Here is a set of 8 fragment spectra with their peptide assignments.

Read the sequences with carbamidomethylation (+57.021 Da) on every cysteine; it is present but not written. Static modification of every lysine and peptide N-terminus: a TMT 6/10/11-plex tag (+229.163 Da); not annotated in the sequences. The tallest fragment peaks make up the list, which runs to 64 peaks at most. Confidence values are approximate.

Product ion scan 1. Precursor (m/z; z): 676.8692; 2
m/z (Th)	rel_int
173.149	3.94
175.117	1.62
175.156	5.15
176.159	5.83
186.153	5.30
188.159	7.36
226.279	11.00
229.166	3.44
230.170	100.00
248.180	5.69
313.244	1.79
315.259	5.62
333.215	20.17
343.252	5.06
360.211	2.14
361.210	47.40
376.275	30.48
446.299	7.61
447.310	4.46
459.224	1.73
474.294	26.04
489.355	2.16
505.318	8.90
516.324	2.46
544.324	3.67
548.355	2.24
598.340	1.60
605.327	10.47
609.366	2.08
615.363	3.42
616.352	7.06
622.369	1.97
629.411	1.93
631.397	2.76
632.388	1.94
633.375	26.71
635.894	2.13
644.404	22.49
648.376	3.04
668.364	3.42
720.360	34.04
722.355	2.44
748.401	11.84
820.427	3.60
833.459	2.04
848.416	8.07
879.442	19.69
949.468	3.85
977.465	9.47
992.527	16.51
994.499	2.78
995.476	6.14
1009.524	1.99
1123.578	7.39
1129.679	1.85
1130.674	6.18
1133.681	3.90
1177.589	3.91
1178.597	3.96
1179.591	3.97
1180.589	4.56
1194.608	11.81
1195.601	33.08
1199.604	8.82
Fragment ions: y1+ +K = 376.275; y2+ +E = 505.318; y3+ +Q = 633.375; y4+ +D = 748.401; y5+ +M = 879.442; y6+ +I = 992.527; b1+ +M = 361.210; b2+ +I = 474.294; b4+ +MD = 720.360; b5+ +Q = 848.416; b6+ +E = 977.465; y3-H2O+ = 615.363; y3-NH3+ = 616.352; a1+ = 333.215; a2+ = 446.299; a5+ = 820.427; a6+ = 949.468; tag ion = 230.170
Peptide matches:
#1 MIMDQEK - very strong, 99%

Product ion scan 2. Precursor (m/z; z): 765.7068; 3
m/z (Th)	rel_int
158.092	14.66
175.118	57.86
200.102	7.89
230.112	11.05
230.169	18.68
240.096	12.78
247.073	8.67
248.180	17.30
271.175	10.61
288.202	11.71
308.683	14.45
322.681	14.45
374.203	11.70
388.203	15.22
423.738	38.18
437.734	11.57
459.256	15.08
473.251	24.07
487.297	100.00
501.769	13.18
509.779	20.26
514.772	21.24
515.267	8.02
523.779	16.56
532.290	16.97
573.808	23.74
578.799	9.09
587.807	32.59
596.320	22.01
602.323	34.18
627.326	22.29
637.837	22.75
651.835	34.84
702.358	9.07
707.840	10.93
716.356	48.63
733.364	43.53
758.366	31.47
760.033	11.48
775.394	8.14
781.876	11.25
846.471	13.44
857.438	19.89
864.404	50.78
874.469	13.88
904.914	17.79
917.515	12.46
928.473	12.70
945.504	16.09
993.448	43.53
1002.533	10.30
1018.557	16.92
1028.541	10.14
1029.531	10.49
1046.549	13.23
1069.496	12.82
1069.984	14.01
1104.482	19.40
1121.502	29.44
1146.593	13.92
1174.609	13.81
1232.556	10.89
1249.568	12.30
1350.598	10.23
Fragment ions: y1+ +R = 175.118; y2+ +L = 288.202; y4+ +AQ = 487.297; y5+ +D = 602.323; y6+ +M = 733.364; y7+ +M = 864.404; y8+ +E = 993.448; y9+ +Q = 1121.502; y10+ +Q = 1249.568; y11+ +T = 1350.598; b3++ +ERE = 322.681; b4+ +M = 775.394; b4++ = 388.203; b5+ +V = 874.469; b5++ = 437.734; b6+ +A = 945.504; b6++ = 473.251; b7+ +T = 1046.549; b7++ = 523.779; b8+ +Q = 1174.609; b8++ = 587.807; b9++ +Q = 651.835; b10++ +E = 716.356; b11++ +M = 781.876; b13++ +MD = 904.914; y1-NH3+ = 158.092; y2-NH3+ = 271.175; y9-NH3+ = 1104.482; b3-NH3+ = 627.326; b4-NH3+ = 758.366; b5-NH3+ = 857.438; b6-NH3+ = 928.473; b7-H2O+ = 1028.541; b7-H2O++ = 514.772; b7-NH3++ = 515.267; b8-H2O++ = 578.799; b10-NH3++ = 707.840; a5+ = 846.471; a7+ = 1018.557; p-NH3+++ = 760.033; int(AQ) = 200.102; int(TQ) = 230.112; int(MD) = 247.073; tag ion = 230.169
Peptide matches:
#1 EREMVATQQEMMDAQLR - very strong, 98%

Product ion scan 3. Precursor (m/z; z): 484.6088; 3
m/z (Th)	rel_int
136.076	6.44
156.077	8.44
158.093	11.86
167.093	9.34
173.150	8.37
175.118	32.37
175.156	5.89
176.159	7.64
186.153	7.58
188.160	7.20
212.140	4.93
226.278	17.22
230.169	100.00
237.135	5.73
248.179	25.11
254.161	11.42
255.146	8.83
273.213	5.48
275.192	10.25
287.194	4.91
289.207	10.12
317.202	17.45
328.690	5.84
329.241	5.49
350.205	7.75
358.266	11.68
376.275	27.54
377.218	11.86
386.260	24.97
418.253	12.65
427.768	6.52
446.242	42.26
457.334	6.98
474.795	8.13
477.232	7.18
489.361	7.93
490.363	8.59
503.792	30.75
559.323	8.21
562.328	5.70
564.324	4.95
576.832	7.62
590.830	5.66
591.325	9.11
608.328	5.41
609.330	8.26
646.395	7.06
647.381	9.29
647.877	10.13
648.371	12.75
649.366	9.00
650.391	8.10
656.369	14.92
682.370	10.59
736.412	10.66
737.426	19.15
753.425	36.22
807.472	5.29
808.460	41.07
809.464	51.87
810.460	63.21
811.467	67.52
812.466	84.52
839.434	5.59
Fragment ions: y1+ +R = 175.118; y5+ = 559.323; y6+ +P = 656.369; y6++ = 328.690; y7+ +P = 753.425; y7++ = 377.218; b1+ +S = 317.202; b2+ +E = 446.242; b4++ +PR = 350.205; b7++ +PPI = 503.792; b9++ +SS = 590.830; y1-NH3+ = 158.093; y2-H2O+ = 254.161; y2-NH3+ = 255.146; y7-NH3+ = 736.412; b4-NH3+ = 682.370; a1+ = 289.207; a2+ = 418.253; tag ion = 230.169
Peptide matches:
#1 SEPRPPISSPR - very strong, 99%

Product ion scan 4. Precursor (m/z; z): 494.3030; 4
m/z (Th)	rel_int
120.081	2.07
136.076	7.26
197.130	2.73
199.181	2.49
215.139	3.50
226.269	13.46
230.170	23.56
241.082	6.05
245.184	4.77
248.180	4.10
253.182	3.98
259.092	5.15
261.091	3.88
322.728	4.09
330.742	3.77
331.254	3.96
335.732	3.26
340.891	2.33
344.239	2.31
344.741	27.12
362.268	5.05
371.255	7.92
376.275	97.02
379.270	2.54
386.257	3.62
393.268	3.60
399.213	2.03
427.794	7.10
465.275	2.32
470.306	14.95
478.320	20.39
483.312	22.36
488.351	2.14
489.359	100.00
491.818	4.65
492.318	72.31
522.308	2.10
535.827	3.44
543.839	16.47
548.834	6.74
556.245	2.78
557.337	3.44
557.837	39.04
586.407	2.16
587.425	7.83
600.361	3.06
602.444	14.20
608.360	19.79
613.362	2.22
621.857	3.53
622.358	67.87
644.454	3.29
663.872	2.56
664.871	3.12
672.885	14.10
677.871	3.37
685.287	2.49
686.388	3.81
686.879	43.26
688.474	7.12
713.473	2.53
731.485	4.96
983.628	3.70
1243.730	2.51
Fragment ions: y1+ +K = 376.275; y2+ +L = 489.359; y2++ = 245.184; y3+ +I = 602.444; y4+ +E = 731.485; b1+ +K = 587.425; b2+ +T = 688.474; b2++ = 344.741; b3++ +P = 393.268; b5+ +PT = 983.628; b5++ = 492.318; b6++ +M = 557.837; b7++ +E = 622.358; b8++ +E = 686.879; y4-H2O+ = 713.473; b2-H2O++ = 335.732; b5-H2O++ = 483.312; b6-H2O++ = 548.834; b8-H2O++ = 677.871; int(EE-H2O) = 241.082; int(EE) = 259.092; int(ME) = 261.091; int(PPTME) = 556.245; int(PPTMEE) = 685.287; tag ion = 230.170
Peptide matches:
#1 KTPPTMEEILK - very strong, 99%

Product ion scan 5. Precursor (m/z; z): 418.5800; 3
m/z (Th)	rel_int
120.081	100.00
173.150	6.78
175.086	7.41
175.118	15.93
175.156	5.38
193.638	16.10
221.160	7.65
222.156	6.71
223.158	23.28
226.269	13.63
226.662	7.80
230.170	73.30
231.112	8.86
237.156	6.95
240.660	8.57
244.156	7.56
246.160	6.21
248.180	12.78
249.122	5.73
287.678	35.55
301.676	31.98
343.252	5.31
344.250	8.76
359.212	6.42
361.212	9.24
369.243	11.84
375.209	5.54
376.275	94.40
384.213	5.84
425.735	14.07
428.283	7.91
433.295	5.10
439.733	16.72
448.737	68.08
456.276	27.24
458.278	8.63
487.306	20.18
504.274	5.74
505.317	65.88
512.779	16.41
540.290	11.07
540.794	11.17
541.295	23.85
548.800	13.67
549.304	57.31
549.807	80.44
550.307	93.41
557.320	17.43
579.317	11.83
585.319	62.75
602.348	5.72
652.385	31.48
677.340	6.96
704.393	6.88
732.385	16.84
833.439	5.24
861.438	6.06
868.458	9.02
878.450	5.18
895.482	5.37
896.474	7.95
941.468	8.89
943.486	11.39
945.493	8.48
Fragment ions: y1+ +K = 376.275; y2+ +E = 505.317; b1+ +I = 343.252; b2++ +H = 240.660; b5++ +PDG = 375.209; b6+ +E = 878.450; b6++ = 439.733; y2-H2O+ = 487.306; y2-H2O++ = 244.156; tag ion = 230.170
Peptide matches:
#1 IHPDGEK - strong, 85%
#2 something else - very weak, 15%

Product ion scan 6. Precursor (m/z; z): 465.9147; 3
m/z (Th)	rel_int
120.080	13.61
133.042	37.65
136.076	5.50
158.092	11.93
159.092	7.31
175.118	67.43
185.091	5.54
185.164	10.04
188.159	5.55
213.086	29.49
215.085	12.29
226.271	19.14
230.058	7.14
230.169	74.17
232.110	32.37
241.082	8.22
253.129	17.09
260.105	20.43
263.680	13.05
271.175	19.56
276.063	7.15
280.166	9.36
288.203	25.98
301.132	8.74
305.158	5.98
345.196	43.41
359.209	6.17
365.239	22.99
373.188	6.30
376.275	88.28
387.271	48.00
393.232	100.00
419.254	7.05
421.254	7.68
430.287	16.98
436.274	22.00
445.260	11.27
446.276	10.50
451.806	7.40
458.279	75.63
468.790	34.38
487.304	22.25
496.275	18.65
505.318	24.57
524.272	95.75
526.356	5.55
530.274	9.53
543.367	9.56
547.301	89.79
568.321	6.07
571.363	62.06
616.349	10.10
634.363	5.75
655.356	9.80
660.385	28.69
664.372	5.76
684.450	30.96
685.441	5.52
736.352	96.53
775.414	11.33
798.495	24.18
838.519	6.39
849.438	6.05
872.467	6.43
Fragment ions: y1+ +R = 175.118; y2+ +I = 288.203; y3+ +V = 387.271; y4+ +C = 547.301; y5+ +I = 660.385; y6+ +D = 775.414; y7+ +P = 872.467; b1+ +Y = 393.232; b2+ +M = 524.272; b4+ +PD = 736.352; b5+ +I = 849.438; y1-NH3+ = 158.092; y2-NH3+ = 271.175; y4-NH3+ = 530.274; a1+ = 365.239; a2+ = 496.275; int(PD-CO) = 185.091; int(PD) = 213.086; int(CV-CO) = 232.110; int(CV) = 260.105; int(ICV) = 373.188; Imm-C(cam) = 133.042; Imm-Y = 136.076; tag ion = 230.169
Peptide matches:
#1 YMPDICVIR - very strong, 99%

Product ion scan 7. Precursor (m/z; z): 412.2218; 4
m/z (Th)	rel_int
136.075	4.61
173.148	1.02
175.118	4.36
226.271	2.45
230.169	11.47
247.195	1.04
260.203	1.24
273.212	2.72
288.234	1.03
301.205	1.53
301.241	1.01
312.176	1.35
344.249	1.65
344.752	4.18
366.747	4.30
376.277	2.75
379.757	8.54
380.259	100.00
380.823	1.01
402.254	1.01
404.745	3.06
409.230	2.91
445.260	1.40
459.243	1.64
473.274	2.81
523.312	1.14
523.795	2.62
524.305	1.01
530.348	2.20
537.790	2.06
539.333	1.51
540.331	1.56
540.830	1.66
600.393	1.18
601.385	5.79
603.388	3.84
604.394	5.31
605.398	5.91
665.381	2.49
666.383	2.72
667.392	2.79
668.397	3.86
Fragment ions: y1+ +R = 175.118; y2+ +H = 312.176; y3+ +P = 409.230; b2+ +ND = 459.243; b4++ +EK = 473.274; b5++ +E = 537.790; Imm-Y = 136.075; tag ion = 230.169
Peptide matches:
#1 NDEKEYPHR - strong, 90%

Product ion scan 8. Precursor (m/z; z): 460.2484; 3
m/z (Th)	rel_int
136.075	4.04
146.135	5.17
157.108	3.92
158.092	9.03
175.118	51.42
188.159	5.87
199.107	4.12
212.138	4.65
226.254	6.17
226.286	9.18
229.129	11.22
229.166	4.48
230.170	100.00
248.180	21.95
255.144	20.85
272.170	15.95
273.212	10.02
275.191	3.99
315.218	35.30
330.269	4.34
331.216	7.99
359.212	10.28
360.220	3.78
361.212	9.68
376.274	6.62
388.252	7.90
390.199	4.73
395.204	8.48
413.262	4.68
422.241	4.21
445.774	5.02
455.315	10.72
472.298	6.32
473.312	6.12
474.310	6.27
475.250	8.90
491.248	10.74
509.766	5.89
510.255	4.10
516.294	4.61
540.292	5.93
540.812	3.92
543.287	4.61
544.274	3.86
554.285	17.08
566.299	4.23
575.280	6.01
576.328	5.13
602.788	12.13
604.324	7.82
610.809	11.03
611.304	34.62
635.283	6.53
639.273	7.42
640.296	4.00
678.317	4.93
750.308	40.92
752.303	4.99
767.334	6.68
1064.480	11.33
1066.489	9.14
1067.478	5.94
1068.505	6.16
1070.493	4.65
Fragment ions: y1+ +R = 175.118; y2+ +P = 272.170; y3++ +K = 315.218; y6++ +NCD = 509.766; b1+ +M = 361.212; b2+ +N = 475.250; b3+ +C = 635.283; b4+ +D = 750.308; b5++ +K = 554.285; y1-H2O+ = 157.108; y1-NH3+ = 158.092; y2-NH3+ = 255.144; tag ion = 230.170
Peptide matches:
#1 MNCDKPR - very strong, 99%

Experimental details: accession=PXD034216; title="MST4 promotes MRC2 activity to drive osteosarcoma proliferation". Derived from Homo sapiens. Recorded for this sample: strain: SaOS-2; material: osteosarcoma cells; tmt mix: MST4 overexpression and empty vector control, three replicates each. The protease here was trypsin. Fragmentation: HCD; instrument: Orbitrap Fusion.